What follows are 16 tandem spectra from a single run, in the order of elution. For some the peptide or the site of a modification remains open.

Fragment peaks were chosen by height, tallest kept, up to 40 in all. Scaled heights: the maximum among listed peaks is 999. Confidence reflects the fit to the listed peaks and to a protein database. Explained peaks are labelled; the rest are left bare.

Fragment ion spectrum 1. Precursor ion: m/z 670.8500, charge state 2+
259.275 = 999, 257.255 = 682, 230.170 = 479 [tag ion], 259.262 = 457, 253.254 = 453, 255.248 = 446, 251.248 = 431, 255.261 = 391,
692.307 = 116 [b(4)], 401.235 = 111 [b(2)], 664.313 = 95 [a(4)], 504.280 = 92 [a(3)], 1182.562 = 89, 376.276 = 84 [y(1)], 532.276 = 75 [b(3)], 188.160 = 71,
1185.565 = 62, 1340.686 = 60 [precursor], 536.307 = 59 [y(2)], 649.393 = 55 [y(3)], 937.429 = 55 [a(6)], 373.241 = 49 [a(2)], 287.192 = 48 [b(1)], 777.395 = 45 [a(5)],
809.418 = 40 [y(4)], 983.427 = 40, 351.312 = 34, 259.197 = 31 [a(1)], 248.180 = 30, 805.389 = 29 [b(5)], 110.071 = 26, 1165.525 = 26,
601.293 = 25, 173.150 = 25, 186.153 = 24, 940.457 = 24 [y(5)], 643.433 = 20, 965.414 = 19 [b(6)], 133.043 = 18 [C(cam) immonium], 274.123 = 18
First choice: [TMT6plex]-GNMC[Carbamidomethyl]LC[Carbamidomethyl]K[TMT6plex] (prob. 0.90)

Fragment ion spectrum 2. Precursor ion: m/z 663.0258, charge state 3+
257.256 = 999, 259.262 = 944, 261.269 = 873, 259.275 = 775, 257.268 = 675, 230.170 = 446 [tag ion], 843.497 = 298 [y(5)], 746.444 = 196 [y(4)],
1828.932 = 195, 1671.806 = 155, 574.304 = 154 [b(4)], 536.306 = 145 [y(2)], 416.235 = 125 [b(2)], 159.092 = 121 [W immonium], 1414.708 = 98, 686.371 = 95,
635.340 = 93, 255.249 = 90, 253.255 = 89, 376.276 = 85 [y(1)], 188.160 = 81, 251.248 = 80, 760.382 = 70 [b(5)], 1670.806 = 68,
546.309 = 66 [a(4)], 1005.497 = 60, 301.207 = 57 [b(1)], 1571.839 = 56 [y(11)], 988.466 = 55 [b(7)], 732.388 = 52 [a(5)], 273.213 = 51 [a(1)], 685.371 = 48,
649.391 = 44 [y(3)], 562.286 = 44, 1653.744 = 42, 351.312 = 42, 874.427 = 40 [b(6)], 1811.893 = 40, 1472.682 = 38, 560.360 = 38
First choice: [TMT6plex]-ADGTWNNRPPIC[Carbamidomethyl]K[TMT6plex] (prob. 0.75)

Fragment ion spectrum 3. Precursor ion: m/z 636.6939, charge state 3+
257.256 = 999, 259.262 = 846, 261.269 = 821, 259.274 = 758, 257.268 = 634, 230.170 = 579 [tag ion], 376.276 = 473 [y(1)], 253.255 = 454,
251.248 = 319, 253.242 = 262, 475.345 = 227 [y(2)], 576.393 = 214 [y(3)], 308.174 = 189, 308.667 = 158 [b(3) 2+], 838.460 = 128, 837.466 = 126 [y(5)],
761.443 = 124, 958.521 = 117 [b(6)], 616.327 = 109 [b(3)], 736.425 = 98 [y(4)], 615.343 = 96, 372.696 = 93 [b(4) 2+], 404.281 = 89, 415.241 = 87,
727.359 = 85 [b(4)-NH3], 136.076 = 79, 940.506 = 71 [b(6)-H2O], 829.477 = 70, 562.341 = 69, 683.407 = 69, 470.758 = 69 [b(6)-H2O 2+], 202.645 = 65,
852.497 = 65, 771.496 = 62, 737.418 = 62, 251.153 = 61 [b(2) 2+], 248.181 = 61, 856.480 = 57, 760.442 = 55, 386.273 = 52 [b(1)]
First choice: [TMT6plex]-RN[Deamidated]DQITLTC[Carbamidomethyl]TVK[TMT6plex] (prob. 0.98)

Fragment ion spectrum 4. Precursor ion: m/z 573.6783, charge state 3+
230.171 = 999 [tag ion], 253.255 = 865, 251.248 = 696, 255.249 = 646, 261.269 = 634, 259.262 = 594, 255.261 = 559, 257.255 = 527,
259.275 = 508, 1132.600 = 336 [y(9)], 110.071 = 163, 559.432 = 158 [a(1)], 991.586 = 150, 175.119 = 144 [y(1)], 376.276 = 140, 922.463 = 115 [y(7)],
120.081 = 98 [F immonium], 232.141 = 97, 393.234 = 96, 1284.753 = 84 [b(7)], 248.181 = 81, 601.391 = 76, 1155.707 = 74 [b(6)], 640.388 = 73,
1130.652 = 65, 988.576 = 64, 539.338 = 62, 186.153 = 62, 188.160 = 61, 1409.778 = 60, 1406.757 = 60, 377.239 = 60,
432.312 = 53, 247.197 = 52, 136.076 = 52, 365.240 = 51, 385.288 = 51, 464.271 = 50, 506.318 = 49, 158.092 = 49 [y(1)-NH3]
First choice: [TMT6plex]-K[TMT6plex]PITQEEIFR (prob. 0.75)

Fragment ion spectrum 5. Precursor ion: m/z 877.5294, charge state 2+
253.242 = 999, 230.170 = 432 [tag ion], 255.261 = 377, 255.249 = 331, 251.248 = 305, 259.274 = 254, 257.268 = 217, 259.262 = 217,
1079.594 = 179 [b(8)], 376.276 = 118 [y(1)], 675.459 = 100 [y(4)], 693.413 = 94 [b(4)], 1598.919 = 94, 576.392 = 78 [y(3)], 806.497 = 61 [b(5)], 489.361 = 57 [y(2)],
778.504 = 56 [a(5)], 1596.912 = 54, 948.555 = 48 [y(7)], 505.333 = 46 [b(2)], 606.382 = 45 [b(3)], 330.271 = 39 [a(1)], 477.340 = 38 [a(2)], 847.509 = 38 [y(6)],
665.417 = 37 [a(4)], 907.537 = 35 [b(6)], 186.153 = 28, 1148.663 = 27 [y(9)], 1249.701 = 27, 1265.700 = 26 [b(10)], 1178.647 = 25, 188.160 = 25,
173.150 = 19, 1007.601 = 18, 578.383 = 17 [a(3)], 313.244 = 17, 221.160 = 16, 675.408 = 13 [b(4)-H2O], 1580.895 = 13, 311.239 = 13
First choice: K[TMT6plex]FTSLTGDVSLK[TMT6plex] (prob. 0.90); else [TMT6plex]-KFTSLTGDVSLK[TMT6plex] (prob. 0.05)
The site of the modification is ambiguous.

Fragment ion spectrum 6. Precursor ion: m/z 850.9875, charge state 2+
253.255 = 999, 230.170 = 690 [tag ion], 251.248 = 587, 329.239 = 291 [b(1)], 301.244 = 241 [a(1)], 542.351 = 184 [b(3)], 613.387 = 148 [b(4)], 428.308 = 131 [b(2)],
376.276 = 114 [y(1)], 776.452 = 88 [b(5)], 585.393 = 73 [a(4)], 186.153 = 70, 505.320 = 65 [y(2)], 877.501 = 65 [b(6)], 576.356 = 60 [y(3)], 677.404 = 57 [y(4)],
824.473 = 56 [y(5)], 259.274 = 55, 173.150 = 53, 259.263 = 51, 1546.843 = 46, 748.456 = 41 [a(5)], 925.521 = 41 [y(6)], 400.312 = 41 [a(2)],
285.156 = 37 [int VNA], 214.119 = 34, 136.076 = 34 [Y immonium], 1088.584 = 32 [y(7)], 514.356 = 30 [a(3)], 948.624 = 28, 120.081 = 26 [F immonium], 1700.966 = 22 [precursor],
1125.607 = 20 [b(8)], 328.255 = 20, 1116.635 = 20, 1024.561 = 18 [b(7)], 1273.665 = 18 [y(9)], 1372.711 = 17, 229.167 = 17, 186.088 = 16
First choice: [TMT6plex]-VVNAYTFTAEK[TMT6plex] (prob. 0.75)

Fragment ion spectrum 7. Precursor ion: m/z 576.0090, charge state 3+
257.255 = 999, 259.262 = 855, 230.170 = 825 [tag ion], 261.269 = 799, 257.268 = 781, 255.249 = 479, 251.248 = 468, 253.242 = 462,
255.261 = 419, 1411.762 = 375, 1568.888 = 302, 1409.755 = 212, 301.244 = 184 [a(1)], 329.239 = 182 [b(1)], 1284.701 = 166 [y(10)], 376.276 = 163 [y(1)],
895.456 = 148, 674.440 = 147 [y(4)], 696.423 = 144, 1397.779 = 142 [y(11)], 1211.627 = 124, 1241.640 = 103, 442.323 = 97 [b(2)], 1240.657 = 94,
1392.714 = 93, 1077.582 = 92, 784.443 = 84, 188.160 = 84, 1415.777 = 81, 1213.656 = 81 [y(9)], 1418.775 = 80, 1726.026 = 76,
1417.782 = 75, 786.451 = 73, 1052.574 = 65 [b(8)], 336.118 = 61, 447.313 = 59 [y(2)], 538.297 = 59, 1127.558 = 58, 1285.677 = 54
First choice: [TMT6plex]-VIATSTIDLNAK[TMT6plex] and a sodium ion in place of a proton (+21.982 Da), position not fixed by the fragments (prob. 0.40)

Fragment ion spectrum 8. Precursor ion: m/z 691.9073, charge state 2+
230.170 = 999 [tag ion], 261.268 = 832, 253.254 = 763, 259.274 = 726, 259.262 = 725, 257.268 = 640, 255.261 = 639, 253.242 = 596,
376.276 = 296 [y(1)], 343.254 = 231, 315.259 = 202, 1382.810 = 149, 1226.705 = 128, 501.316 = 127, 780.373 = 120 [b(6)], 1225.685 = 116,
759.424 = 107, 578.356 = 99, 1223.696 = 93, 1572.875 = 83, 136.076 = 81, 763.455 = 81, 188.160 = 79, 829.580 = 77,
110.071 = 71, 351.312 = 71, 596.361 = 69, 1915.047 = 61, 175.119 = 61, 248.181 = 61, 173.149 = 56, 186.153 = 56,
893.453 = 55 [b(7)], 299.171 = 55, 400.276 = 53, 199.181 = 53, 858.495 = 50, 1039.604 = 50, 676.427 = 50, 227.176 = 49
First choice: [TMT6plex]-SSGFGDLLK[TMT6plex] picked at isotope +1 (prob. 0.40)

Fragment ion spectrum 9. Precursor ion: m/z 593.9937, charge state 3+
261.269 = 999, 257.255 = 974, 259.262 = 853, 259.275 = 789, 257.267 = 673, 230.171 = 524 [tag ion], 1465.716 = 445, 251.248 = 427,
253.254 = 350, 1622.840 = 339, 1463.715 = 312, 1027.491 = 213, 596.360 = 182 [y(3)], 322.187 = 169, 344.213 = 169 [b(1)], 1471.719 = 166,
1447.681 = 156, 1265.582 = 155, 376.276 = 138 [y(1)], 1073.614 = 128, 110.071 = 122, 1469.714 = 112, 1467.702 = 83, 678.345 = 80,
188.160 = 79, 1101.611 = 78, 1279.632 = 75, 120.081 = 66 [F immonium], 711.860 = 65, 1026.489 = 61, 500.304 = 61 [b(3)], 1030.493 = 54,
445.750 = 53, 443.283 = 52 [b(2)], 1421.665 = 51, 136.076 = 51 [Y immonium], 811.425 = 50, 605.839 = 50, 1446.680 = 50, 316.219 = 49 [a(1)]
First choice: [TMT6plex]-NVGVLTSFDGYK[TMT6plex] plus a sodium ion in place of a proton (+21.982 Da), site not determined (prob. 0.40)

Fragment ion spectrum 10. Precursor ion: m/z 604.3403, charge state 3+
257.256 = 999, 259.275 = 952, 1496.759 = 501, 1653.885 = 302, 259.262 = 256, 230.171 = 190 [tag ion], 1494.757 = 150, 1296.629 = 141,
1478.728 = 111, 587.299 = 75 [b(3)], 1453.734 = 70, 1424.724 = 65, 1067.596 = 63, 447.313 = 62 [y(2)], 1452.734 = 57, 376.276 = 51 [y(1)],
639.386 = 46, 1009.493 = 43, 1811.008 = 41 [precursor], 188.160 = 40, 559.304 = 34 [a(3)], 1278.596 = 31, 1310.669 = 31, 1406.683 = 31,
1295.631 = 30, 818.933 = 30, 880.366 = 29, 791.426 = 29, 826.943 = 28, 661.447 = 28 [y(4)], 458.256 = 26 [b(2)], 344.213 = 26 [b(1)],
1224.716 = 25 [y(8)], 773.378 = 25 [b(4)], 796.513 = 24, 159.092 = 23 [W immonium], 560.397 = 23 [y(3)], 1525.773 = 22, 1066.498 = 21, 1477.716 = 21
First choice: [TMT6plex]-NNEWLELTLAK[TMT6plex] and a sodium ion in place of a proton (+21.982 Da), position not fixed by the fragments (prob. 0.40)

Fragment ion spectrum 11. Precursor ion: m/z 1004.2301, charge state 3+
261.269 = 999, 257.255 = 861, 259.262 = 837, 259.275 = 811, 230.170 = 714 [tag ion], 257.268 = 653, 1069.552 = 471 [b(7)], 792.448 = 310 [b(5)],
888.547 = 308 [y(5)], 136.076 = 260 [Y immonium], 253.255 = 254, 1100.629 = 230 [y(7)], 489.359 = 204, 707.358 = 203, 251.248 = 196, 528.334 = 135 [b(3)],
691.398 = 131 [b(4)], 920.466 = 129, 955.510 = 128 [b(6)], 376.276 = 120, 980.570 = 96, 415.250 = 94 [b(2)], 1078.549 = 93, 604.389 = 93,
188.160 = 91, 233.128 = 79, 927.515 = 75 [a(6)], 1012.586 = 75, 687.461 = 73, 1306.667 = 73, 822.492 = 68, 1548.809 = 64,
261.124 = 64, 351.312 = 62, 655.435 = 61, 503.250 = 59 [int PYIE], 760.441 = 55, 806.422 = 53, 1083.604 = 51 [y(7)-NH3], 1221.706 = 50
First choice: [TMT6plex]-GQLYTYNPYIEIIIPN[Deamidated]K[TMT6plex]ENIR (prob. 0.90)

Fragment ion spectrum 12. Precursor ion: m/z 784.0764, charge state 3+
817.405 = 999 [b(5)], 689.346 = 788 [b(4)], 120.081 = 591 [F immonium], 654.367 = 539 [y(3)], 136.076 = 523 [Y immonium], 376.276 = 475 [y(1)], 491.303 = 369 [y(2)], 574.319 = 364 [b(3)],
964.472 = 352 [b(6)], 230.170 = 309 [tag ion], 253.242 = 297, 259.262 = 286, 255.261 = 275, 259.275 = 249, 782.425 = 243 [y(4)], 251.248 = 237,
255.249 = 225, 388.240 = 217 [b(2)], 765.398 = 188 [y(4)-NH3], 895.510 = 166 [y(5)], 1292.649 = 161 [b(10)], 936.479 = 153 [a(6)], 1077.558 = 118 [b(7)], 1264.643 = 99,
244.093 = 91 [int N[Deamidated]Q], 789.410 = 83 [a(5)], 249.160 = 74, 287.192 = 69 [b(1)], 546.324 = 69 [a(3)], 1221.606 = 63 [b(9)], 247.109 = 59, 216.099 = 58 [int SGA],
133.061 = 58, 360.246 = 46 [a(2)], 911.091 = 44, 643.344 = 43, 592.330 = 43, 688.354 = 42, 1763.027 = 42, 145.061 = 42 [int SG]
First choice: [TMT6plex]-GTWN[Deamidated]QFLSGAYLQYDK[TMT6plex] (prob. 0.98)

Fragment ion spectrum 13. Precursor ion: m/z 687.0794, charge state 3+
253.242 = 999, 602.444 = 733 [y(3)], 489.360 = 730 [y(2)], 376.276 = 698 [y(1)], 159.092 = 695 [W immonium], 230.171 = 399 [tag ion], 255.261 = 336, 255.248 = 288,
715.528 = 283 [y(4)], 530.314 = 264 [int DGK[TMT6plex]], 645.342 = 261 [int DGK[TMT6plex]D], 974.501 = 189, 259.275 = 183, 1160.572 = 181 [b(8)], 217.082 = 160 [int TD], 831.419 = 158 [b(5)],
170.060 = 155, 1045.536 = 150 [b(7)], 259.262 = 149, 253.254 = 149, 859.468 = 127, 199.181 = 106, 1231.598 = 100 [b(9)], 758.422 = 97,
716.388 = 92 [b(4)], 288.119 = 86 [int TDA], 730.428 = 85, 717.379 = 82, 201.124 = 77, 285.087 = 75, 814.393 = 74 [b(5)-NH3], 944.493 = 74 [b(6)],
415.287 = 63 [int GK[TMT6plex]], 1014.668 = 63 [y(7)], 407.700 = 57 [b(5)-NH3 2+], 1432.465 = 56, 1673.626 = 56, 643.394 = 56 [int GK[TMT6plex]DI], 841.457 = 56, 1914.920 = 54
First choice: WDGK[TMT6plex]DITDALILIK[TMT6plex] (prob. 0.99)

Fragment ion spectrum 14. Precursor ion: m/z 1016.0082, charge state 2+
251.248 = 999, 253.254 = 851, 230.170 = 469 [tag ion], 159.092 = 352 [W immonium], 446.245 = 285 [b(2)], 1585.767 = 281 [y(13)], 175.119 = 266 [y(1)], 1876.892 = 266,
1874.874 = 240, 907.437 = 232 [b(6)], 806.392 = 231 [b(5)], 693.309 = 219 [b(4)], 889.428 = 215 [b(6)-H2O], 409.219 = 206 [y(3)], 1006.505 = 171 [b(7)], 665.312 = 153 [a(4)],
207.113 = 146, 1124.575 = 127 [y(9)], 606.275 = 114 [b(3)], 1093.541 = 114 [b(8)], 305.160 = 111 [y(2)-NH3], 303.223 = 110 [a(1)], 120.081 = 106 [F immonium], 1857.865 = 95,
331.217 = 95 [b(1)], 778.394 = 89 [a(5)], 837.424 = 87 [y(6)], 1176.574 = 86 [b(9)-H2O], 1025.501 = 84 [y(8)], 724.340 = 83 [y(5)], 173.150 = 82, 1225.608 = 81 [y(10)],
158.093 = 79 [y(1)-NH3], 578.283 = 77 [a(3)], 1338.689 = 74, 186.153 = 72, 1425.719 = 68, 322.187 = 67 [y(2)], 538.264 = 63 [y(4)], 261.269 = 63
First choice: [TMT6plex]-TDC[Carbamidomethyl]SLTVSTLWESFR (prob. 0.75)

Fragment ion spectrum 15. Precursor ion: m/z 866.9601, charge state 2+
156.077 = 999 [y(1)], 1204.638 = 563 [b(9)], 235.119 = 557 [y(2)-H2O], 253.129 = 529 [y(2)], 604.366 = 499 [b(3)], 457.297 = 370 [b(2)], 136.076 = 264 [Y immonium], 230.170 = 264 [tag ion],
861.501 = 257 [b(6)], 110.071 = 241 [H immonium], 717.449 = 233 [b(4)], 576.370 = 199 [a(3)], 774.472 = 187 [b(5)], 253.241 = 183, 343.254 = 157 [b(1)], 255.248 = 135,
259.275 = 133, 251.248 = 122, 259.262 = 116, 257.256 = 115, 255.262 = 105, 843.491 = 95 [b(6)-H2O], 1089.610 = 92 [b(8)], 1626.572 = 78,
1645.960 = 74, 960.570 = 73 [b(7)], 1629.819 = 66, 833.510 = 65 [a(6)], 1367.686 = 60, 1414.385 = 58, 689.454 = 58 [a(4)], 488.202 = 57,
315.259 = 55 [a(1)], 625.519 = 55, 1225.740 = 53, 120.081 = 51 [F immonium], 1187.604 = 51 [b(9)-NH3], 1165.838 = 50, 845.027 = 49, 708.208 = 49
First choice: [TMT6plex]-LNFLGSVEDYIPH (prob. 0.99)

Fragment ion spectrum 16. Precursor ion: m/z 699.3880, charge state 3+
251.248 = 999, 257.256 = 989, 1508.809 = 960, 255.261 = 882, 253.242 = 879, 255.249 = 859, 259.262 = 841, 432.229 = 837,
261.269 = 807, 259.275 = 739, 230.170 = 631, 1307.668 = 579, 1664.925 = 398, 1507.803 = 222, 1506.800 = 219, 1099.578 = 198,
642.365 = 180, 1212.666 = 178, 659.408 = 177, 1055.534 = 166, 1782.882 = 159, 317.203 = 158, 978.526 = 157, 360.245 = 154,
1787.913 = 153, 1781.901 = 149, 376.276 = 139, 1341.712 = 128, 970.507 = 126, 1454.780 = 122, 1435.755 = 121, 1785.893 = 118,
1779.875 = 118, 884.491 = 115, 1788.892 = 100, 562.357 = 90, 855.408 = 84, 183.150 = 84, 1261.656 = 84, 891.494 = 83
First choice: no peptide assigned

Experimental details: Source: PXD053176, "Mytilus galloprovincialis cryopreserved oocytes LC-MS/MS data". Sample: Mytilus galloprovincialis. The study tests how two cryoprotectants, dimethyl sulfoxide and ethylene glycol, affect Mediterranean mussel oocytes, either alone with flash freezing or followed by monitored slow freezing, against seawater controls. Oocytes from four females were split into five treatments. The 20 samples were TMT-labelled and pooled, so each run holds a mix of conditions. Digestion: trypsin. The experiment used LTQ Orbitrap Elite as its mass spectrometer.